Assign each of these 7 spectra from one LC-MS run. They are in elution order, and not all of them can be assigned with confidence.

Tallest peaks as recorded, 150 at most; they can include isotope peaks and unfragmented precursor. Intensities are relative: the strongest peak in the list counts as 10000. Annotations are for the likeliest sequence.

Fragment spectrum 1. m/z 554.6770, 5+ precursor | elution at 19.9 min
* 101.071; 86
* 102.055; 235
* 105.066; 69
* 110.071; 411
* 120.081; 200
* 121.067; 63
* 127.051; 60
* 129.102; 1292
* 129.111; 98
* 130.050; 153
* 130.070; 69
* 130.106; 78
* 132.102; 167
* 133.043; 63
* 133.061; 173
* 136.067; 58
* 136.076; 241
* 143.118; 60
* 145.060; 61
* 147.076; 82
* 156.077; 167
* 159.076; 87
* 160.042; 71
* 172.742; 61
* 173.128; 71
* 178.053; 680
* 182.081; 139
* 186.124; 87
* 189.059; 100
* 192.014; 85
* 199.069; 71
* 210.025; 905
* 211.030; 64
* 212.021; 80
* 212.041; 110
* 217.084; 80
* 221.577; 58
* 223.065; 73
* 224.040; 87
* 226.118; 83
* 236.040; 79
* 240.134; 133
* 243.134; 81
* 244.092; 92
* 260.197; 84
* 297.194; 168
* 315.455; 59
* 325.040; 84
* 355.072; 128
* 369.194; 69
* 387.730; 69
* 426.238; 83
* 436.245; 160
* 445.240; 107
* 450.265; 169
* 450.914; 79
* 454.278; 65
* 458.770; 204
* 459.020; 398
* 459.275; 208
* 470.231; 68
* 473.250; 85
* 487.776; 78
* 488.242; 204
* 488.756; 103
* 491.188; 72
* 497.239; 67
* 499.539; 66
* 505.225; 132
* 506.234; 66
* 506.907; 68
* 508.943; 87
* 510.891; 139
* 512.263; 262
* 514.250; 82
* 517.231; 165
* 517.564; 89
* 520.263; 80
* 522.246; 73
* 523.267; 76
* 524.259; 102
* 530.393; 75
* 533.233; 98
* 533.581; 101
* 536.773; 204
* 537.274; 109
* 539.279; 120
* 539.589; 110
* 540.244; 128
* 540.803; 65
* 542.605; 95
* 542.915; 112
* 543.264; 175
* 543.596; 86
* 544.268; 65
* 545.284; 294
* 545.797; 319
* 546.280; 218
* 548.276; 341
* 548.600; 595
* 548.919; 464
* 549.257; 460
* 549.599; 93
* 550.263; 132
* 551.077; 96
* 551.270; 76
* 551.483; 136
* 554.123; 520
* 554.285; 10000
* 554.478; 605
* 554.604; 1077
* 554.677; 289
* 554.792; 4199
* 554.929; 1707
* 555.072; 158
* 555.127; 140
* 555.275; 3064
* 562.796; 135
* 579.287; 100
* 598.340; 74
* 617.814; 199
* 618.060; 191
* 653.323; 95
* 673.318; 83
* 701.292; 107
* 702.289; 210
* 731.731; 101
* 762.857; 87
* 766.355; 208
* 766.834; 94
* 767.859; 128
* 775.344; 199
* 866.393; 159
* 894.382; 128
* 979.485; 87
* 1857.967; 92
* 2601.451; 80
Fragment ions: no assignments
Proposed peptide: no confident match
Neutral mass: 2768.349 Da

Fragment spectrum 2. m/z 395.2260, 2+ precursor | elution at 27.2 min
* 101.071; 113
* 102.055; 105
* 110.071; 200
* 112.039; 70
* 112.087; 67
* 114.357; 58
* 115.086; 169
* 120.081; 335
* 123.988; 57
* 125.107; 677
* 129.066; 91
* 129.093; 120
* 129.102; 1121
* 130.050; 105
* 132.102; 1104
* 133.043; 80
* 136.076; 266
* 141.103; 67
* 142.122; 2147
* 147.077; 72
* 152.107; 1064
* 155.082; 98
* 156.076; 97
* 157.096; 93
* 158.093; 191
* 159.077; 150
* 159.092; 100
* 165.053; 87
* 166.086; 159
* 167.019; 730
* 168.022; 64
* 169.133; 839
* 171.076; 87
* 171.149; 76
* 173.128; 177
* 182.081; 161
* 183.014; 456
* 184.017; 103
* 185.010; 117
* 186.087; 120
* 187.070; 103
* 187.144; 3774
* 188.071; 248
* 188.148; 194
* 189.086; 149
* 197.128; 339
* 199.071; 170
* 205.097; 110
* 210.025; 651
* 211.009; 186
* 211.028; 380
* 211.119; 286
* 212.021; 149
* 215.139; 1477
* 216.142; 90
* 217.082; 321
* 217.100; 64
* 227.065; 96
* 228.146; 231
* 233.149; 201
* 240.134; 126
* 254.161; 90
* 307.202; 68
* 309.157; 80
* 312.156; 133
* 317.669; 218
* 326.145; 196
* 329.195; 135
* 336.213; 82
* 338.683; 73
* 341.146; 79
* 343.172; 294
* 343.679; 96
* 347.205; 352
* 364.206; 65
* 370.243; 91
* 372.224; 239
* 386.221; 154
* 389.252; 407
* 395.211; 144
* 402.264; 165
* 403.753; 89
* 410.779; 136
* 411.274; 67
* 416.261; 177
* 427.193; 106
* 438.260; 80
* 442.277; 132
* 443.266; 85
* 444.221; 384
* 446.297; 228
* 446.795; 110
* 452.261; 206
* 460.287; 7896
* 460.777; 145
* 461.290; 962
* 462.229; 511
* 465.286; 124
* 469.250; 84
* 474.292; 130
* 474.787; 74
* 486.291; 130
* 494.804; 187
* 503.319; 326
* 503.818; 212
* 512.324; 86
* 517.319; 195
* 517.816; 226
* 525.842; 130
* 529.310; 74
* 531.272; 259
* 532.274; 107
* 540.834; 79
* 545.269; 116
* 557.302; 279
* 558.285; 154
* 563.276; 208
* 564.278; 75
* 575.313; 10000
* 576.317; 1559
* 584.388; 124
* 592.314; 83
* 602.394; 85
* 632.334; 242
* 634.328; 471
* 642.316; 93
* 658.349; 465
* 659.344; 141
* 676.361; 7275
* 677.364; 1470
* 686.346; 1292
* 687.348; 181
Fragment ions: 132.102 is y1 | 233.149 is y2 | 389.252 is y3 | 460.287 is y4 | 575.313 is y5 | 676.361 is y6 | 338.683 is y6++ | 215.139 is b2 | 557.302 is b5 | 658.349 is b6 | 372.224 is y3-NH3 | 442.277 is y4-H2O | 558.285 is y5-NH3 | 197.128 is b2-H2O | 312.156 is b3-H2O | 187.144 is a2 | 529.310 is a5 | 386.221 is precursor-H2O++ | 159.077 is int(DA-CO) | 187.070 is int(DA) | 189.086 is int(TD-CO) | 199.071 is int(TD-H2O) | 217.082 is int(TD) | 228.146 is int(AR) | 329.195 is int(ART) | 343.172 is int(DAR) | 444.221 is int(TDAR) | 112.087 is imm(R-NH3) | 188.148 is a2 M+1 | 216.142 is b2 M+1 | 461.290 is y4 M+1 | 576.317 is y5 M+1 | 677.364 is y6 M+1
Proposed peptide: LTDARTL
Probability: 95%
Neutral mass: 788.437 Da

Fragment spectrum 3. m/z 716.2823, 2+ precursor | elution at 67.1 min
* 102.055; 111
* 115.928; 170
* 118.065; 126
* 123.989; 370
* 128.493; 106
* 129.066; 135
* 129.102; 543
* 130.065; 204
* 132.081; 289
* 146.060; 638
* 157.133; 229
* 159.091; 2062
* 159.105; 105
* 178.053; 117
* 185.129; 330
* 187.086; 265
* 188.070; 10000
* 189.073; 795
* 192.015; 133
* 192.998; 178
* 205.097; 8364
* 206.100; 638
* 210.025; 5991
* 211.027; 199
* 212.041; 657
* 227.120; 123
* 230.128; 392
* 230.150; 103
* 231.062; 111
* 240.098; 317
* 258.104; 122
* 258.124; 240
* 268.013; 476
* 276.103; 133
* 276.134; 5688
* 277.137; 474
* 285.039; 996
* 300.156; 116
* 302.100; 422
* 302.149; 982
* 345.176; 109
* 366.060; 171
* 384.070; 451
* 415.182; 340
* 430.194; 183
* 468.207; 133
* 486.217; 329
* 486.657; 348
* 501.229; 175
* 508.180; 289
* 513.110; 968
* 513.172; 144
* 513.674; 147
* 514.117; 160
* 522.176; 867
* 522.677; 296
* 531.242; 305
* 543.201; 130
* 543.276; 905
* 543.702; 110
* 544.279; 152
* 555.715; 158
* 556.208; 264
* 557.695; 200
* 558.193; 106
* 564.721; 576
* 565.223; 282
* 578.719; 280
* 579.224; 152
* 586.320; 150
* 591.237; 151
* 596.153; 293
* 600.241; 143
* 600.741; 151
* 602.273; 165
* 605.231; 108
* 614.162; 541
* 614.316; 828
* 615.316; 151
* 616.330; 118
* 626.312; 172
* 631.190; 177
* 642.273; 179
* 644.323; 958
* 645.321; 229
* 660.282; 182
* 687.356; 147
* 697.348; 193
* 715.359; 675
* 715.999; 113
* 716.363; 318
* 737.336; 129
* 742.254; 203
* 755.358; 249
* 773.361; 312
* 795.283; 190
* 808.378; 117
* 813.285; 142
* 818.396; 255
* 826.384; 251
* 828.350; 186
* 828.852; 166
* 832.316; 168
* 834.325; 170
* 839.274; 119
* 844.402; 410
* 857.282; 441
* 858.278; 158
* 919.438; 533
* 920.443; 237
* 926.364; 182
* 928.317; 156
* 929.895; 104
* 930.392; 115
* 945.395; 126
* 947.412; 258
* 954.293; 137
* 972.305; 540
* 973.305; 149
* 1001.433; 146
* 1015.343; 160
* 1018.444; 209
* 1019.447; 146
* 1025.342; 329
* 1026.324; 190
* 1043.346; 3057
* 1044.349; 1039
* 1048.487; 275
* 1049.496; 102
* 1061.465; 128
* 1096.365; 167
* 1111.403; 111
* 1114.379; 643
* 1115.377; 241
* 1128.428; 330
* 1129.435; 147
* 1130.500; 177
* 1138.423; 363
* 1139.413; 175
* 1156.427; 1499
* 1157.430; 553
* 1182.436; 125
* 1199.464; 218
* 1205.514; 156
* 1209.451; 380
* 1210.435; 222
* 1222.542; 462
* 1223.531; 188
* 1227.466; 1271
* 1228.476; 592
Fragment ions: no assignments
Proposed peptide: none found
Neutral mass: 1430.550 Da

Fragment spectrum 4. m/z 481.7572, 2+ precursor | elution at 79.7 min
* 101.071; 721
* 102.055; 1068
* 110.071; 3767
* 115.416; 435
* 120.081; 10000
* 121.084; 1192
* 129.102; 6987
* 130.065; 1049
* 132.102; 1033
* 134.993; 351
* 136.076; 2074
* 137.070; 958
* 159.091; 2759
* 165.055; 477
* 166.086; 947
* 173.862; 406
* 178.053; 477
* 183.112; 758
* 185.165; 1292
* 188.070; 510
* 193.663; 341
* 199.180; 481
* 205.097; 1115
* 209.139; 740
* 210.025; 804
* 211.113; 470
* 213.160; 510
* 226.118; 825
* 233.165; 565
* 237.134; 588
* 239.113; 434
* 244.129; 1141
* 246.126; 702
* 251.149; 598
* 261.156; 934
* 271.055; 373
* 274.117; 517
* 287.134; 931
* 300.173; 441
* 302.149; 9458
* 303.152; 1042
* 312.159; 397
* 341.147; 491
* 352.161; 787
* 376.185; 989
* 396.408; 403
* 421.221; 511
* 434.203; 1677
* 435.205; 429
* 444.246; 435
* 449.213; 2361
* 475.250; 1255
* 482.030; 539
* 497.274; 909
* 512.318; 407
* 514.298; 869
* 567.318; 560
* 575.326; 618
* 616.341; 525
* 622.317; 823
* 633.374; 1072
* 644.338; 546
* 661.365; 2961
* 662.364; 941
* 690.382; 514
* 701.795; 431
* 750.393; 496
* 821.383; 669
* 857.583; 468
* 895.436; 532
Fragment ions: 205.097 is y1 | 302.149 is y2 | 449.213 is y3 | 514.298 is b5 | 661.365 is b6 | 497.274 is b5-NH3 | 644.338 is b6-NH3 | 633.374 is a6 | 287.134 is int(TGQ) | 434.203 is int(TGQF) | 101.071 is imm(Q) | 120.081 is imm(F) | 159.091 is imm(W) | 121.084 is imm(F) M+1 | 303.152 is y2 M+1 | 435.205 is int(TGQF) M+1 | 662.364 is b6 M+1
Proposed peptide: KVTGQFPW
Probability: 65%
Neutral mass: 961.500 Da

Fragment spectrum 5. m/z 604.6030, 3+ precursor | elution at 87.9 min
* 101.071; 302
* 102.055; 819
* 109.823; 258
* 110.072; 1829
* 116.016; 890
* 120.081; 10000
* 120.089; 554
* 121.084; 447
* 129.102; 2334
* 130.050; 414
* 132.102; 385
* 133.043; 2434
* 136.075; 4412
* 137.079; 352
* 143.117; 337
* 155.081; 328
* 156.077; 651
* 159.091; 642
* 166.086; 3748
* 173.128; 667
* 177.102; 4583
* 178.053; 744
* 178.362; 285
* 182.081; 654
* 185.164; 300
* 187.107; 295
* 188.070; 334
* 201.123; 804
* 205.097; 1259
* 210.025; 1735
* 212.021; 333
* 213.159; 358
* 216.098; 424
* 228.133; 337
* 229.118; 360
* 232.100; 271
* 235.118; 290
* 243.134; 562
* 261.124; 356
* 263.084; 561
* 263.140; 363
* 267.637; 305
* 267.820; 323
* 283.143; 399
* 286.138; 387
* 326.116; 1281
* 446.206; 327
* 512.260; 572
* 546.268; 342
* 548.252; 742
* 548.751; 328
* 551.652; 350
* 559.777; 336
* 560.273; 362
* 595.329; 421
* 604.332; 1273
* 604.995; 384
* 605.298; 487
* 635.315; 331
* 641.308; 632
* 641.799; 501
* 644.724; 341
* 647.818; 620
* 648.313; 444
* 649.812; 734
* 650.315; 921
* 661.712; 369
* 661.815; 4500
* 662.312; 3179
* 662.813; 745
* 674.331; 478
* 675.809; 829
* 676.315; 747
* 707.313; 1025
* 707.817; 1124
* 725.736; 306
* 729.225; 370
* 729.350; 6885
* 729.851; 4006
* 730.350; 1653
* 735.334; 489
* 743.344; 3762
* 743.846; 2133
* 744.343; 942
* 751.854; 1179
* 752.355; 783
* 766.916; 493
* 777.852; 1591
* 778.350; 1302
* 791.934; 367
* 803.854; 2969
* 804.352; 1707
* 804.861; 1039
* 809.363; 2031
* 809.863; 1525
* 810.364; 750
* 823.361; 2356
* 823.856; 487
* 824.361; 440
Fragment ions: no assignments
Proposed peptide: unknown
Neutral mass: 1810.787 Da

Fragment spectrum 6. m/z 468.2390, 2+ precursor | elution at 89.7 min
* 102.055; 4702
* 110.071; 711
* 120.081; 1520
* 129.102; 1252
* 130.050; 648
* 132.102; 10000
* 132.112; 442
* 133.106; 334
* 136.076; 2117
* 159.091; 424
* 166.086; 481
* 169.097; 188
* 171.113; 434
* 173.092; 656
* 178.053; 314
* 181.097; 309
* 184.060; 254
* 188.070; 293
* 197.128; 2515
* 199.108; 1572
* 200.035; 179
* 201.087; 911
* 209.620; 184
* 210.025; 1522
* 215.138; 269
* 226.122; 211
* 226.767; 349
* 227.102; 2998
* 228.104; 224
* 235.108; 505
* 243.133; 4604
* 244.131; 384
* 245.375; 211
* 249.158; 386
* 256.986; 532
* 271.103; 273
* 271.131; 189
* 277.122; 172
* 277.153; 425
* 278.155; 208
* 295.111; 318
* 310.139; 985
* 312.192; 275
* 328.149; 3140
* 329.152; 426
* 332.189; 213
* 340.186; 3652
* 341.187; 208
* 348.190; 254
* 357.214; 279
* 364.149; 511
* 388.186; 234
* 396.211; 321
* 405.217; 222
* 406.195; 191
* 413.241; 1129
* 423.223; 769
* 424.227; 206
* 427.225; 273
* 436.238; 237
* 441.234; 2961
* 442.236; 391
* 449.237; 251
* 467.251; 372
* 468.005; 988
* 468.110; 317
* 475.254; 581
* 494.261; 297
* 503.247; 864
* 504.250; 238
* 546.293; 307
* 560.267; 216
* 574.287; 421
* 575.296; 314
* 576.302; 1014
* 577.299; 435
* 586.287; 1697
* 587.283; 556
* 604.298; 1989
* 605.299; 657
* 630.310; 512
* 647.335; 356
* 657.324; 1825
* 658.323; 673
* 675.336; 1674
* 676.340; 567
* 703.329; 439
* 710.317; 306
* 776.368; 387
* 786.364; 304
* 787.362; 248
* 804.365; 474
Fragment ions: 132.102 is y1 | 199.108 is b2 | 328.149 is b3 | 441.234 is b4 | 604.298 is b5 | 675.336 is b6 | 243.133 is y2-H2O | 181.097 is b2-H2O | 310.139 is b3-H2O | 423.223 is b4-H2O | 586.287 is b5-H2O | 657.324 is b6-H2O | 786.364 is b7-H2O | 171.113 is a2 | 413.241 is a4 | 576.302 is a5 | 647.335 is a6 | 173.092 is int(AE-CO) | 201.087 is int(AE) | 227.102 is int(PE) | 235.108 is int(YA) | 249.158 is int(LY-CO) | 277.153 is int(LY) | 340.186 is int(PEL) | 348.190 is int(LYA) | 364.149 is int(YAE) | 388.186 is int(ELY-H2O) | 406.195 is int(ELY) | 503.247 is int(PELY) | 574.287 is int(PELYA) | 703.329 is int(PELYAE) | 102.055 is imm(E) | 136.076 is imm(Y) | 133.106 is y1 M+1 | 228.104 is int(PE) M+1 | 329.152 is b3 M+1 | 341.187 is int(PEL) M+1 | 424.227 is b4-H2O M+1 | 442.236 is b4 M+1 | 504.250 is int(PELY) M+1 | 575.296 is int(PELYA) M+1 | 605.299 is b5 M+1 | 658.323 is b6-H2O M+1 | 676.340 is b6 M+1 | 787.362 is b7-H2O M+1
Proposed peptide: TPELYAEL
Probability: 98%
Neutral mass: 934.463 Da

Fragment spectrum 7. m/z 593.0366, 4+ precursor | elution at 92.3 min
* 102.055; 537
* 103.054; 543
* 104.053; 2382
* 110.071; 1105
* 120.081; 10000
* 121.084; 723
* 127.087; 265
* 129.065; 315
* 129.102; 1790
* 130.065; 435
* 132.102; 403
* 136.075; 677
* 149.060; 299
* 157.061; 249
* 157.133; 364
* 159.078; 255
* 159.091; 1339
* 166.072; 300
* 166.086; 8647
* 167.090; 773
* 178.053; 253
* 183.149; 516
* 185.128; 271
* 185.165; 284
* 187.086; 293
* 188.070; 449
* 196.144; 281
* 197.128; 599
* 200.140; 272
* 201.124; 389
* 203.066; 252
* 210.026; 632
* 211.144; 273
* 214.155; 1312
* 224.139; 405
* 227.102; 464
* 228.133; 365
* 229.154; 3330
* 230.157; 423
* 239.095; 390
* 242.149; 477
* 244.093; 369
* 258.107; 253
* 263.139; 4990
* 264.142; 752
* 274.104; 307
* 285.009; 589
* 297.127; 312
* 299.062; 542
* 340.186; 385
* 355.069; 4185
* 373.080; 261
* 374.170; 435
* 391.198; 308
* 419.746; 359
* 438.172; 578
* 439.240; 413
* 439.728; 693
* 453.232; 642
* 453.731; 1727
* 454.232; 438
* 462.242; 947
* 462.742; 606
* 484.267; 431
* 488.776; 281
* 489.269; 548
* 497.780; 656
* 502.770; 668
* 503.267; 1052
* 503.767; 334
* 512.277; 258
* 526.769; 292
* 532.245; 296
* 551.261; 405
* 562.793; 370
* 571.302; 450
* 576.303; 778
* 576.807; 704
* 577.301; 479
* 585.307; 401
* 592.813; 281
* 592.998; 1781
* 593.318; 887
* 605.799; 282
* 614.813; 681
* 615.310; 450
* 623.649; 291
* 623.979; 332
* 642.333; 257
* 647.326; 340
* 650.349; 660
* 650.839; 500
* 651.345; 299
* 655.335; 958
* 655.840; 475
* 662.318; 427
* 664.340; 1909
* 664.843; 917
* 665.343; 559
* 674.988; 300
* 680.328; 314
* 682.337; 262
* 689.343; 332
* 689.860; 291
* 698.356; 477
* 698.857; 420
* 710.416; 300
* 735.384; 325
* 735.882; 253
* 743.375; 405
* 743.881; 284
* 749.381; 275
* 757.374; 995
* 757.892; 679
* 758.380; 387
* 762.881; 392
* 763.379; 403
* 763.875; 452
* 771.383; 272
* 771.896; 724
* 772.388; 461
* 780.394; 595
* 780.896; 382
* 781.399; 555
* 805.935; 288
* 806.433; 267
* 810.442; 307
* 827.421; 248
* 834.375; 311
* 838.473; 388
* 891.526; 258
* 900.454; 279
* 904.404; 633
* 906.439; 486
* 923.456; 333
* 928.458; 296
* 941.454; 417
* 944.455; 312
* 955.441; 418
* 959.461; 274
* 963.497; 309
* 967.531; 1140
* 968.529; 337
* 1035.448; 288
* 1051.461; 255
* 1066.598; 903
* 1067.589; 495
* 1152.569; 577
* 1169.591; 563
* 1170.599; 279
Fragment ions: 166.086 is y1 | 297.127 is y2 | 242.149 is b2 | 462.242 is b8++ | 585.307 is b10++ | 698.356 is b12++ | 771.896 is b13++ | 900.454 is b15++ | 224.139 is b2-H2O | 906.439 is b8-NH3 | 453.232 is b8-H2O++ | 453.731 is b8-NH3++ | 502.770 is b9-H2O++ | 503.267 is b9-NH3++ | 576.303 is b10-H2O++ | 762.881 is b13-H2O++ | 763.379 is b13-NH3++ | 827.421 is b14-NH3++ | 214.155 is a2 | 203.066 is int(SD) | 227.102 is int(PE) | 274.104 is int(SDA) | 374.170 is int(FPE) | 102.055 is imm(E) | 104.053 is imm(M) | 110.071 is imm(H) | 120.081 is imm(F) | 121.084 is imm(F) M+1 | 167.090 is y1 M+1 | 454.232 is b8-NH3++ M+1 | 462.742 is b8++ M+1 | 503.767 is b9-NH3++ M+1 | 576.807 is b10-H2O++ M+1 | 698.857 is b12++ M+1 | 763.875 is b13-NH3++ M+1
Proposed peptide: QIMKVEGHVFPEFKESDAMF
Probability: 90%
Neutral mass: 2368.117 Da

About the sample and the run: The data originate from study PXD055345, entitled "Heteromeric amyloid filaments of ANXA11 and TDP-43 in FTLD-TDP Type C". The sample originates from Homo sapiens. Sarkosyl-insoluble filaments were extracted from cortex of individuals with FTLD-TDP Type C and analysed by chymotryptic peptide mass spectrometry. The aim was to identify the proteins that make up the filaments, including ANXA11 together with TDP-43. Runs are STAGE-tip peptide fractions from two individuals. Sample details: material: prefrontal cortex, sarkosyl-insoluble filament extract; clinical group: FTLD-TDP type C; extract: sarkosyl-insoluble, chymotrypsin digest; fraction: 1. Proteolysis: chymotrypsin. The fragmentation method was HCD, and the measurements were made on Q Exactive Plus.